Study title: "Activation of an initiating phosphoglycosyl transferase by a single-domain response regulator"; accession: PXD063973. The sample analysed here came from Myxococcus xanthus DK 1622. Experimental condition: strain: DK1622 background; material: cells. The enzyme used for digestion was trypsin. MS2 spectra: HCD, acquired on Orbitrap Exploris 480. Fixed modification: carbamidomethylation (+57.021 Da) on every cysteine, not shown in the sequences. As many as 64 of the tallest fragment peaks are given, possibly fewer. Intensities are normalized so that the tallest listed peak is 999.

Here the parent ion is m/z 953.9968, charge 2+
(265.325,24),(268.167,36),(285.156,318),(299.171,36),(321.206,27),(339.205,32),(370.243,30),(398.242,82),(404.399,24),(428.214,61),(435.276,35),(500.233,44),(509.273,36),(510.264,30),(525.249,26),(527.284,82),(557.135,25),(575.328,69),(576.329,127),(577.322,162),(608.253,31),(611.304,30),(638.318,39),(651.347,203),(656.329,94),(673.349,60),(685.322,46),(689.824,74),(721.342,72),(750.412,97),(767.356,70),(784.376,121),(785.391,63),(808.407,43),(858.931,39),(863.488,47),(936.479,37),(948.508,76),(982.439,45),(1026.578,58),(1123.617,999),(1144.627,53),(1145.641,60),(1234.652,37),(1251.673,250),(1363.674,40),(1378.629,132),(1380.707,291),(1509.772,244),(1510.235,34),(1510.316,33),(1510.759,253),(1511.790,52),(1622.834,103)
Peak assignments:
ion	m/z
y3 +FIR	435.276
y5 +SE	651.347
y6 +V	750.412
y7 +L	863.488
y8 +Y	1026.578
y9 +P	1123.617
y10 +Q	1251.673
y11 +E	1380.707
y12 +E	1509.772
y13 +L	1622.834
b3 +VGQ	285.156
b4 +L	398.242
b5 +E	527.284
b6 +E	656.329
b7 +Q	784.376
y10-17	1234.652
y11-17	1363.674
b5-18	509.273
b5-17	510.264
b6-18	638.318
b7-17	767.356
a4	370.243
internal GQL	299.171
internal GQLE	428.214
internal QLEE	500.233
Putative peptide: VGQLEEQPYLVSEFIR (99%)
Chemical formula: C87H135N21O27
Calculated monoisotopic mass: 1905.9836 Da
Explained intensity: 66%
Organism: Myxococcus xanthus
Observed mass: 1905.979 Da
Order not shown by the fragments: V1-Q3, S12-E13, F14-R16